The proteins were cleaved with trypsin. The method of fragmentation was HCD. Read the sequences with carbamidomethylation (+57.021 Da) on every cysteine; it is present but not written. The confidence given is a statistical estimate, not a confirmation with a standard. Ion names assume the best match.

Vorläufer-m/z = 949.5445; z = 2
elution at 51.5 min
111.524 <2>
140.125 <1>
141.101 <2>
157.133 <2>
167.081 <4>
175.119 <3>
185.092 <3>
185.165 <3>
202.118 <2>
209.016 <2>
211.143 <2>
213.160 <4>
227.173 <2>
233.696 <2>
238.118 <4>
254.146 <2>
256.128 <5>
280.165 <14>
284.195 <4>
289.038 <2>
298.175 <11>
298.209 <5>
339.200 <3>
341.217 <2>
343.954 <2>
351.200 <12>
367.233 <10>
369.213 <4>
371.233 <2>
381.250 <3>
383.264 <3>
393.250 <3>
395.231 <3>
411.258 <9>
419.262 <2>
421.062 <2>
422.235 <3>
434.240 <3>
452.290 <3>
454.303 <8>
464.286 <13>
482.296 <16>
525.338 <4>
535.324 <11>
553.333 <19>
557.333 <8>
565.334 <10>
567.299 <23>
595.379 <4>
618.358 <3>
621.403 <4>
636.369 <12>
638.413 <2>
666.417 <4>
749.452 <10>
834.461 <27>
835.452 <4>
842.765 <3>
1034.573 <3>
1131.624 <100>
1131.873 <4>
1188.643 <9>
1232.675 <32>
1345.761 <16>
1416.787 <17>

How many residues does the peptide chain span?
19 residues long.

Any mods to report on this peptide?
No, none to report.

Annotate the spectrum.
175.119 y1+ | 567.299 y5+ | 834.461 y8+ | 1034.573 y10+ | 1131.624 y11+ | 1232.675 y12+ | 1345.761 y13+ | 1416.787 y14+ | 256.128 b3+ | 369.213 b4+ | 482.296 b5+ | 553.333 b6+ | 666.417 b7+ | 238.118 b3-H2O+ | 351.200 b4-H2O+ | 464.286 b5-H2O+ | 535.324 b6-H2O+ | 749.452 b8-H2O+ | 141.101 a2+ | 341.217 a4+ | 454.303 a5+ | 525.338 a6+ | 167.081 int PS-H2O | 185.092 int PS | 211.143 int LP | 227.173 int LL | 280.165 int PSL-H2O | 298.175 int PSL | 298.209 int LLA | 339.200 int GLPA | 381.250 int LPGL | 395.231 int PSLP | 411.258 int PSLL | 565.334 int PSLPGL | 595.379 int PSLLAL

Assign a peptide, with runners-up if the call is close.
APSLLALTPSLPGLPASHR - 99%

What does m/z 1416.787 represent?
m/z 1416.787 is due to y14+, that is, the last 14 residues (ALTPSLPGLPASHR), charge 1+.

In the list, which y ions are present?
y1, y5, y8, y10, y11, y12, y13 and y14.

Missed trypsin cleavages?
None present.

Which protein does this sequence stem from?
Ventral anterior homeobox 2 (VAX2, Q9UIW0), residues 197 to 215.